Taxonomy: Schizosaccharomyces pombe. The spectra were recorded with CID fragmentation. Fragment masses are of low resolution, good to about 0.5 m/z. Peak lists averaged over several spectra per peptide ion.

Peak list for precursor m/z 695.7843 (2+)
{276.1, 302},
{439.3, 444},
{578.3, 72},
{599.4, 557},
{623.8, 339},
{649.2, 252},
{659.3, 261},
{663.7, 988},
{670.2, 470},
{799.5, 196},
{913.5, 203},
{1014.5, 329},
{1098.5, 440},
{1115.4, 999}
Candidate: M[Oxidation]QTTNEAC[Carbamidomethyl]YEK
Chance of being right: 99%
Competing matches: -
Modifications: oxidation on M1 and carbamidomethylation on C8 | Calculated mass: 1389.5541 Da | Bonds covered: 6 of 10
What each peak is:
  1115.4 y9 or b9
  599.4 y4
  670.2 y5
  439.3 y3
  1098.5 b9-NH3 or y9-NH3
  1014.5 y8
  276.1 y2 or b2
  913.5 y7
  799.5 y6